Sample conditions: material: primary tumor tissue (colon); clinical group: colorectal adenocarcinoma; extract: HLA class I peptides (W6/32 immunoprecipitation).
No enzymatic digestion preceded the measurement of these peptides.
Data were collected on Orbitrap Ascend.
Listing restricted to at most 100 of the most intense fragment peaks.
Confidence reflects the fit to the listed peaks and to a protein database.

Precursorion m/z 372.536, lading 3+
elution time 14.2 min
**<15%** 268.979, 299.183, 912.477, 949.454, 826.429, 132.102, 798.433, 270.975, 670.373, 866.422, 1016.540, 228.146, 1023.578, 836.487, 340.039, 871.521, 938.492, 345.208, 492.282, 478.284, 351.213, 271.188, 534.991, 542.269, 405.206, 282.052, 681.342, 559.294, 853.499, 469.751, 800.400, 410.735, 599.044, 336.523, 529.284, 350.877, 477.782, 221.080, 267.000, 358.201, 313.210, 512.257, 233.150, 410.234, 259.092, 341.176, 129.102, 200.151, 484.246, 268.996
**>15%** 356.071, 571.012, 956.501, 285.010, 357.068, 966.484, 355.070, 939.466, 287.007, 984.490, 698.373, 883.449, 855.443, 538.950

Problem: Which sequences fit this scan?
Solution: RAAENRQGTL
P(correct): 99%

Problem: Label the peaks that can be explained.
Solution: {"y(1)": 132.10, "y(2)": 233.15, "b(2)": 228.15, "b(3)": 299.18, "b(5)": 542.27, "b(6)": 698.37, "b(7)": 826.43, "b(8)": 883.45, "b(9)": 984.49, "b(6)-NH3": 681.34, "b(6)-NH3(2+)": 341.18, "b(7)-NH3(2+)": 405.21, "b(8)-NH3": 866.42, "b(9)-H2O": 966.48, "a(2)": 200.15, "a(3)": 271.19, "a(6)": 670.37, "a(7)": 798.43, "a(9)": 956.50}